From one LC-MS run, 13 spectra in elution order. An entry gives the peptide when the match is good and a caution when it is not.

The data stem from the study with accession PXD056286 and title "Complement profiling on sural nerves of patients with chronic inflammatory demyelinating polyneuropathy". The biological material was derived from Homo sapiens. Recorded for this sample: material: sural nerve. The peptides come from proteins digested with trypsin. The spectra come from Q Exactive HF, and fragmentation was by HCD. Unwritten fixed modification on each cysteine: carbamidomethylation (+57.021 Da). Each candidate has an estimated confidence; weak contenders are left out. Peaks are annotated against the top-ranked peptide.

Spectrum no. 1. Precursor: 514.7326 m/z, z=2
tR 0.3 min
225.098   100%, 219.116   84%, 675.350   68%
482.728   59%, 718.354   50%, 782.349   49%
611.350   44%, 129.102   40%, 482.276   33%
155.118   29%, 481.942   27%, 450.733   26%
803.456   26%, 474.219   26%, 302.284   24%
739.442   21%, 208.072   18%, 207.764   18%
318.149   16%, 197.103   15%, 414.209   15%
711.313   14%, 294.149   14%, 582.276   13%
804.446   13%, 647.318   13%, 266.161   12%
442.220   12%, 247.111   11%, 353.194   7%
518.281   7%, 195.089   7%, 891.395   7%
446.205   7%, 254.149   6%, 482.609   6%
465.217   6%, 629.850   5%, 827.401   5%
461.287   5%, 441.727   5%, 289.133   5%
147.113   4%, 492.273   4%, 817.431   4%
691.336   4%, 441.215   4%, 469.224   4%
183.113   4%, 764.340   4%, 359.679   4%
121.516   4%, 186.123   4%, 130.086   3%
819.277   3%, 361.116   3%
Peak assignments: a2 219.116, y6-CH4SO 718.354, y6 782.349, y1-H2O 129.102, b3 318.149, y5 711.313, y2 294.149, y4 582.276, y5-CH4SO 647.318, b2 247.111, b3-CH4SO 254.149, y1 147.113, y7(2+) 441.215, b2-CH4SO 183.113, y6-H2O 764.340, y1-NH3 130.086, int AEC 361.116
Possible identities:
- M(+15.99)VAECKM(+15.99)K [0.99]
Cleavages seen: 6 of 7
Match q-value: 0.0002
Organism: Homo sapiens
Order not shown by the fragments: C5-K6

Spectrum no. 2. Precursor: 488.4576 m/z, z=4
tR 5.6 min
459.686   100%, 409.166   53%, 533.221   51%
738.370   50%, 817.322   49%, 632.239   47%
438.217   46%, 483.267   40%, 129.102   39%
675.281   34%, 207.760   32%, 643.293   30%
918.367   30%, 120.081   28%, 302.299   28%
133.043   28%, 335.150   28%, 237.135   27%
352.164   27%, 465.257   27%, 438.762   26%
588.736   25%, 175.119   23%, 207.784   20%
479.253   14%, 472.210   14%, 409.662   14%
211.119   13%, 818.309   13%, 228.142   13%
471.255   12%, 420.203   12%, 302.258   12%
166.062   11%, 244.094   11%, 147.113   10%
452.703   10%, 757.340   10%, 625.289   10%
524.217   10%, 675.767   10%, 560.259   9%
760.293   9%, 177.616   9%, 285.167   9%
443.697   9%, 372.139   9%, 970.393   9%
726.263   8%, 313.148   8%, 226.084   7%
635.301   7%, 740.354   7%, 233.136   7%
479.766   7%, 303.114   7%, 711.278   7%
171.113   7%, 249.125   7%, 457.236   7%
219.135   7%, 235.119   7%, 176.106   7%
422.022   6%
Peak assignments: y7(2+) 459.686, y6(2+) 409.166, y8(2+) 533.221, y6 817.322, y4 632.239, b5 483.267, b6 643.293, y7 918.367, Imm-F 120.081, Imm-C(cam) 133.043, y2 335.150, b5-H2O 465.257, y9-H2O(2+) 588.736, y1 175.119, y3 472.210, b2-NH3 211.119, b2 228.142, int NE 244.094, b7 757.340, b6-H2O 625.289, y8-H2O(2+) 524.217, y5 760.293, b3 285.167, b8(2+) 443.697, y5-NH3(2+) 372.139, y11-NH3(2+) 726.263, b6-H2O(2+) 313.148, int NE-H2O 226.084, b5-H2O(2+) 233.136, int FT 249.125
Possible identities:
- ARGPTCNEFTGQCHCR [0.99]
Cleavages seen: 13 of 15
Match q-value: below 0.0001
Organism: Homo sapiens
Order not shown by the fragments: A1-R2, P4-T5

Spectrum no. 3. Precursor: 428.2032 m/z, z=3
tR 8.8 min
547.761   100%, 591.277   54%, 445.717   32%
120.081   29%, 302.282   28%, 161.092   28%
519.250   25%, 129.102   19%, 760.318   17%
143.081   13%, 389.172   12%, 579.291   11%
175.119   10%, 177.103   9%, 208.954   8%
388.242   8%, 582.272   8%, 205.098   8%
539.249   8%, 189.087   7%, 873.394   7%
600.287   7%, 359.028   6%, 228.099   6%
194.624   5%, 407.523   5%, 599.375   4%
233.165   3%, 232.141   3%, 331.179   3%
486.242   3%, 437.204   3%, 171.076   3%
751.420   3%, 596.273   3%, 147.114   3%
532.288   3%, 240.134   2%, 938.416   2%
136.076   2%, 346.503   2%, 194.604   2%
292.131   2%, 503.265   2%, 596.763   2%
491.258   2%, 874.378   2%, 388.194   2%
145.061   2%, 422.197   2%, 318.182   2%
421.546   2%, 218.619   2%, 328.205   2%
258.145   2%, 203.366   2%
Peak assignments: y9(2+) 547.761, y10(2+) 591.277, y7(2+) 445.717, Imm-F 120.081, a2 161.092, y8(2+) 519.250, y6-NH3 760.318, y6(2+) 389.172, y1 175.119, int GF-CO 177.103, y3 388.242, y10-H2O(2+) 582.272, int GF 205.098, y9-NH3(2+) 539.249, b2 189.087, y7-NH3 873.394, y5-NH3 600.287, b3-H2O 228.099, y3(2+) 194.624, y2 232.141, y4-NH3 486.242, y7-NH3(2+) 437.204, b2-H2O 171.076, y8(3+) 346.503, int SGF 292.131, y4 503.265, int SG 145.061, prec-H2O(3+) 422.197, int GFL 318.182
Possible identities:
- TSGFLCNDRGR [0.99]
Cleavages seen: 9 of 10
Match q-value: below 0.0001
Organism: Homo sapiens
Order not shown by the fragments: C6-N7

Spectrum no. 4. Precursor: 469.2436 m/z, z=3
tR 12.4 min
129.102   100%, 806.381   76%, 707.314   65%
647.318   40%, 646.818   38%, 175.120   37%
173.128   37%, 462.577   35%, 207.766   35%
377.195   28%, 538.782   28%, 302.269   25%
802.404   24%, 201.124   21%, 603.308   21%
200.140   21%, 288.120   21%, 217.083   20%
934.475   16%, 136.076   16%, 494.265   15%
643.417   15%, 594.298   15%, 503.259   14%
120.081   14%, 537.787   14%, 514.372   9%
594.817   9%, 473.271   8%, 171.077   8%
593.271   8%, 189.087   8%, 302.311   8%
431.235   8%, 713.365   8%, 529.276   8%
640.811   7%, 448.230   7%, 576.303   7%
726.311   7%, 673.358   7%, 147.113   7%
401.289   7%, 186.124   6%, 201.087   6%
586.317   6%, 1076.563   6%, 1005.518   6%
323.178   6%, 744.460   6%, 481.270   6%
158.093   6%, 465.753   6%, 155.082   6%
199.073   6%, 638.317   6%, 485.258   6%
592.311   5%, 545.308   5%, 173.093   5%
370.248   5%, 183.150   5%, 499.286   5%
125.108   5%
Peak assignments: y7 806.381, y6 707.314, y12(2+)+i 647.318, y12(2+) 646.818, y1 175.120, a2 173.128, y3 377.195, y10(2+) 538.782, b2 201.124, y11(2+) 603.308, int AK 200.140, int SEA 288.120, int SE 217.083, y8 934.475, y9-H2O(2+) 494.265, y11-H2O(2+) 594.298, y9(2+) 503.259, y5 593.271, int SE-CO 189.087, int EA 201.087, y10 1076.563, y9 1005.518, y1-NH3 158.093, int SE-H2O 199.073, int EA-CO 173.093, int AAKV 370.248
Possible identities:
- LSEAAKVNTDAMR [0.99]
Cleavages seen: 10 of 12
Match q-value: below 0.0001
Organism: Homo sapiens
Order not shown by the fragments: T9-D10, A11-M12

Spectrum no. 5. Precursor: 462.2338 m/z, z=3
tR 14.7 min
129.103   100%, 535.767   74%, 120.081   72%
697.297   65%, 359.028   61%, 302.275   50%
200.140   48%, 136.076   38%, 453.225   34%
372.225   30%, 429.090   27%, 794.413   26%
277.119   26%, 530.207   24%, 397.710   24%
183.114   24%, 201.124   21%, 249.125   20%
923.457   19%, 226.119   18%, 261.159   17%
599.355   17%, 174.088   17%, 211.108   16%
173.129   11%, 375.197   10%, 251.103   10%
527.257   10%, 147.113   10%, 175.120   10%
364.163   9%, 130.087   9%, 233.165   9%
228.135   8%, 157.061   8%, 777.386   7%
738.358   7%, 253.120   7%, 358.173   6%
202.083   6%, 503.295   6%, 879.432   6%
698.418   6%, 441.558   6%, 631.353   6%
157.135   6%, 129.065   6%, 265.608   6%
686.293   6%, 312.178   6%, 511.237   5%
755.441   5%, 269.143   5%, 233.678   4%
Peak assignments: y1-H2O 129.103, y8(2+) 535.767, Imm-F 120.081, Imm-Y 136.076, y7-H2O(2+) 453.225, y6 794.413, y6(2+) 397.710, y7 923.457, y2 261.159, a2 174.088, y3 375.197, y8-NH3(2+) 527.257, y1 147.113, y1-NH3 130.087, y6-NH3 777.386, y3-NH3 358.173, b2 202.083, y4 503.295, y5 631.353
Possible identities:
- NSLFEYQKNNK [0.99]
Cleavages seen: 9 of 10
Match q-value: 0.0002
Organism: Homo sapiens
Order not shown by the fragments: N1-S2

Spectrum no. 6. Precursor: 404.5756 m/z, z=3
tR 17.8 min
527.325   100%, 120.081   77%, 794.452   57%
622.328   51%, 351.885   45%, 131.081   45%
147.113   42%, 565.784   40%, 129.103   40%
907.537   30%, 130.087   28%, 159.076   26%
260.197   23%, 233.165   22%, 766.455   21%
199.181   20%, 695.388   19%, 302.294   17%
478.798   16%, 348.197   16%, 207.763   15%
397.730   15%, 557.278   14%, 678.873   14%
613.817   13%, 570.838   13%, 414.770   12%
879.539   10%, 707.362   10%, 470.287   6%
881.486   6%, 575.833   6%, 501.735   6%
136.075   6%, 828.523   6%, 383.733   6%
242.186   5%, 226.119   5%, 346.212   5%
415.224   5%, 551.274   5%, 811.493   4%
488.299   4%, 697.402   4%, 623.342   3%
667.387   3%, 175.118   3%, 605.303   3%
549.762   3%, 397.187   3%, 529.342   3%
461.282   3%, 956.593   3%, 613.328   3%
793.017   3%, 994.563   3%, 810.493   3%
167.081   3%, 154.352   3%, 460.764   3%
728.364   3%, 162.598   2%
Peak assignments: y9(2+) 527.325, y9(3+) 351.885, a2 131.081, y1 147.113, y1-H2O 129.103, y1-NH3 130.087, b2 159.076, y2 260.197, int PQLREA 695.388, y8(2+) 478.798, y10(2+) 570.838, y7(2+) 414.770, y8-NH3(2+) 470.287, y7 828.523, y2-H2O 242.186, y7-NH3 811.493, y8 956.593
Possible identities:
- ASPQLREAVLK [0.99]
Cleavages seen: 6 of 10
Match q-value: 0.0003
Organism: Homo sapiens
Order not shown by the fragments: L5-V9

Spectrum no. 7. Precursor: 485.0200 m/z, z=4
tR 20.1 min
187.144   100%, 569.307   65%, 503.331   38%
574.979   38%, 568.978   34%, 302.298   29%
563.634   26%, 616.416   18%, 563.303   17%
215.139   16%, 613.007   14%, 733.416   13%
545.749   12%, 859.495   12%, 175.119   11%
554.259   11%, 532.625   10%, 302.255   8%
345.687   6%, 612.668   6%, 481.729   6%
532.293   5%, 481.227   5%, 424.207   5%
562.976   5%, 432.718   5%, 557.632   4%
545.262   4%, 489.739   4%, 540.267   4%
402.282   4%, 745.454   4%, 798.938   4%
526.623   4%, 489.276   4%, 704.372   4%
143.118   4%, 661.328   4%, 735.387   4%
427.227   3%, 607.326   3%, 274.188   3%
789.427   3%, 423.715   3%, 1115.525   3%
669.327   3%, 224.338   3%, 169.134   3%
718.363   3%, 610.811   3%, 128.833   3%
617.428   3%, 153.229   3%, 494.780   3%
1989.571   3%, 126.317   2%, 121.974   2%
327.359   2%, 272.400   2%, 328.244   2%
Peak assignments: a2 187.144, y4 503.331, y14(3+) 574.979, y5 616.416, y9(2+) 563.303, b2 215.139, y12(2+) 733.416, y7 859.495, y1 175.119, y13(3+)+i 532.625, y15(3+) 612.668, y13(3+) 532.293, y3 402.282, y6 745.454, y12(3+) 489.276, b11(2+) 661.328, y2 274.188, y13-NH3(2+) 789.427, y8(2+) 494.780
Possible identities:
- TLQELRAHENEITKVR [0.99]
Cleavages seen: 13 of 15
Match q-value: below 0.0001
Organism: Homo sapiens
Order not shown by the fragments: L5-A7

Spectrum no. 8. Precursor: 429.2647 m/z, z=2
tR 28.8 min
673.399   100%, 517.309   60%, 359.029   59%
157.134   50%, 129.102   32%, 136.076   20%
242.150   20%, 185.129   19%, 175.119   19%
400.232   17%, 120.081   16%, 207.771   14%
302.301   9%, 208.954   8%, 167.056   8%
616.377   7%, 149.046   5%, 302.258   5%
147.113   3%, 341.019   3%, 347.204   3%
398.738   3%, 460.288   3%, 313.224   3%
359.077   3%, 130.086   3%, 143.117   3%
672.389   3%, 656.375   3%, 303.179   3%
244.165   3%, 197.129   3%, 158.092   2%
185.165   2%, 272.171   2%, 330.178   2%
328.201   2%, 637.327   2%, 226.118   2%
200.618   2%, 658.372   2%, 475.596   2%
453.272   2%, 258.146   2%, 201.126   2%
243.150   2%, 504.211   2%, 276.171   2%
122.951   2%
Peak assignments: y7 673.399, y5 517.309, a2 157.134, b3 242.150, b2 185.129, y1 175.119, y6 616.377, y3 347.204, y4 460.288, y7-NH3 656.375, y1-NH3 158.092, y3-NH3 330.178, y7-H2O(2+) 328.201
Possible identities:
- ALGVGLATR [0.99]
Cleavages seen: 6 of 8
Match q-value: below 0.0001
Organism: Homo sapiens
Order not shown by the fragments: A1-L2, A7-T8

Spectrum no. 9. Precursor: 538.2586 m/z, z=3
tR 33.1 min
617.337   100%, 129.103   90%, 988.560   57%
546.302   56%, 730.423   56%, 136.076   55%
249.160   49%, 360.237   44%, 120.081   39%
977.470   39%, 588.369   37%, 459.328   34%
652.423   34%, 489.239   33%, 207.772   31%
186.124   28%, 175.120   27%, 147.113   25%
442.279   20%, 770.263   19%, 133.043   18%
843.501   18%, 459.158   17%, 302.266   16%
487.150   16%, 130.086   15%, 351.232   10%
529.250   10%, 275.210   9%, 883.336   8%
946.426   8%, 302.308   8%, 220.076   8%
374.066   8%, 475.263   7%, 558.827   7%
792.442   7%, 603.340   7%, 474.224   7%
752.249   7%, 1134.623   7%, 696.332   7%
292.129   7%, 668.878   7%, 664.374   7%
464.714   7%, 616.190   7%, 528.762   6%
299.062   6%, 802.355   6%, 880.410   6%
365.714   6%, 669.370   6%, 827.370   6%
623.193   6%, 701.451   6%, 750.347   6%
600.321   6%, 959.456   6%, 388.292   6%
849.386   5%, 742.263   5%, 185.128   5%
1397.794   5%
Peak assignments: y6 617.337, y5 546.302, y7 730.423, y3 360.237, Imm-F 120.081, y1 175.120, b7 770.263, a1 133.043, y8 843.501, b8 883.336, a2 220.076, y4 475.263, y12(2+) 603.340, b7-H2O 752.249, y11 1134.623, int SGF 292.129, y7(2+) 365.714, b6 623.193, y6-NH3 600.321, a7 742.263
Possible identities:
- CSCASGFLLAADGKR [0.99]
Cleavages seen: 10 of 14
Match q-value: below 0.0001
Organism: Homo sapiens
Order not shown by the fragments: C1-C3, S5-G6, G13-K14

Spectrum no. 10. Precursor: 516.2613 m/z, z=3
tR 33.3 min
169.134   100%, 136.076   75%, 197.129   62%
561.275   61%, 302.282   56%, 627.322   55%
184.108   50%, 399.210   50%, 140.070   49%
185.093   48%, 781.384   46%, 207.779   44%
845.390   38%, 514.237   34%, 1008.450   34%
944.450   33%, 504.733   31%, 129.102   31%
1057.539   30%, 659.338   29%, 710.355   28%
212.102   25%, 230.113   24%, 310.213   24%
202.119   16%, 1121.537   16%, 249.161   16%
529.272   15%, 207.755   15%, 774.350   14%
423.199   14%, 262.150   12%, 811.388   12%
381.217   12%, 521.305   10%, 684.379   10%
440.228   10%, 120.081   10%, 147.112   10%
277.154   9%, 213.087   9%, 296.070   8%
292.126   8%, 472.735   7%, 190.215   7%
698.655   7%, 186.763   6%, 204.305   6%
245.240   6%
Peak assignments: int PV-CO 169.134, Imm-Y 136.076, int PV 197.129, y9(2+) 561.275, y5 627.322, y3 399.210, y7 845.390, y4 514.237, y8 1008.450, y8-CH4SO 944.450, y8(2+) 504.733, y9-CH4SO 1057.539, y11(2+) 659.338, y6-CH4SO 710.355, b2-H2O 212.102, b2 230.113, int PVL 310.213, a2 202.119, y9 1121.537, int LY-CO 249.161, y9-CH4SO(2+) 529.272, y6 774.350, y7(2+) 423.199, y2 262.150, b5-H2O 521.305, b6-H2O 684.379, int LY 277.154, b2-NH3 213.087, y8-CH4SO(2+) 472.735
Possible identities:
- QTPVLYAM(+15.99)LDHSR [0.99]
Cleavages seen: 9 of 12
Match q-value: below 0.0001
Organism: Homo sapiens
Order not shown by the fragments: Q1-T2, P3-V4, S12-R13

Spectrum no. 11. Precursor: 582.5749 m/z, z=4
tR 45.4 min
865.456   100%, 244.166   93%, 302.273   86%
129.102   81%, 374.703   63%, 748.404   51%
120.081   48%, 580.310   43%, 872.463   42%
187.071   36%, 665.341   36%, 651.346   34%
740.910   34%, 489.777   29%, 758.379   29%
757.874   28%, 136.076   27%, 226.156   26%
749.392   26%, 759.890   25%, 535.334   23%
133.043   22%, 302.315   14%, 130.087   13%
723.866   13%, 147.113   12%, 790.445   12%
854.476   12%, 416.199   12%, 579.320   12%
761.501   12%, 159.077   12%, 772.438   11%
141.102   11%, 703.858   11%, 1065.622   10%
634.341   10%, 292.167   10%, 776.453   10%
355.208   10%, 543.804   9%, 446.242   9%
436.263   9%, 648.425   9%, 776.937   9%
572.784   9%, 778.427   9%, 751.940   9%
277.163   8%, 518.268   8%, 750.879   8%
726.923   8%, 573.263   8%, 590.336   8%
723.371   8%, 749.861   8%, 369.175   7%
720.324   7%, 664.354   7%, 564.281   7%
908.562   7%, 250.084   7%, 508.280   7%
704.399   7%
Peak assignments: y1-H2O 129.102, y7(2+) 374.703, y7 748.404, Imm-F 120.081, y5 580.310, y6 651.346, b13(2+) 740.910, b5 535.334, y1-NH3 130.087, y1 147.113, b14(2+) 790.445, b7 761.501, b3-H2O(2+) 141.102, b4 436.263, b6 648.425, y11-H2O(2+) 572.784, b8 908.562
Possible identities:
- GKLHVLLFKEEGEVPASAFQK [0.99]
Cleavages seen: 10 of 20
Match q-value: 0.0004
Organism: Homo sapiens
Order not shown by the fragments: G1-H4, K9-E13, S17-Q20

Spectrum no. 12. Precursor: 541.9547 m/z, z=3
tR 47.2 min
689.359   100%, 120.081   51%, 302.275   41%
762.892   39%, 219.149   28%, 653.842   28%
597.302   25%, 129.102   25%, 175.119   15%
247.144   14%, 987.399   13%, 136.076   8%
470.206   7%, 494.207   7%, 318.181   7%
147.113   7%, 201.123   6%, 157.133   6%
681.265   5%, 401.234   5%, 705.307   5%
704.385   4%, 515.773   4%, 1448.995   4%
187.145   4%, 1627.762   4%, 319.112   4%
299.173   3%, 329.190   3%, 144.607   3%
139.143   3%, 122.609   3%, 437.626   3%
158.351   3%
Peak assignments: y11(2+) 689.359, Imm-F 120.081, y12(2+) 762.892, a2 219.149, y10(2+) 653.842, y9(2+) 597.302, y1 175.119, b2 247.144, Imm-Y 136.076, b3 318.181, y6(2+) 401.234, y8(2+) 515.773, y2(2+) 144.607
Possible identities:
- VFALYNDEERVLR [0.99]
Cleavages seen: 8 of 12
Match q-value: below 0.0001
Organism: Homo sapiens
Order not shown by the fragments: N6-D7, E8-V11

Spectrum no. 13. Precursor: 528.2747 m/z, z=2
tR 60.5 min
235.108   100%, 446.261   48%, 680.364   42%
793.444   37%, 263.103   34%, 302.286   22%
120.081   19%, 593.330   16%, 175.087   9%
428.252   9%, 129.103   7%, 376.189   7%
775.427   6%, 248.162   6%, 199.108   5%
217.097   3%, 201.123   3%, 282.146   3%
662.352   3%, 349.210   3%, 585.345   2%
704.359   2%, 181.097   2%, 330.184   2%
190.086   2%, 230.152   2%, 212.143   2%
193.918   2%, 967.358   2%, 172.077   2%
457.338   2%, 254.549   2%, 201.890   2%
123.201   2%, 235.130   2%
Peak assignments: a2 235.108, y4 680.364, y5 793.444, b2 263.103, Imm-F 120.081, b3 376.189, y4-H2O 662.352
Possible identities:
- DFLRYWR [0.45]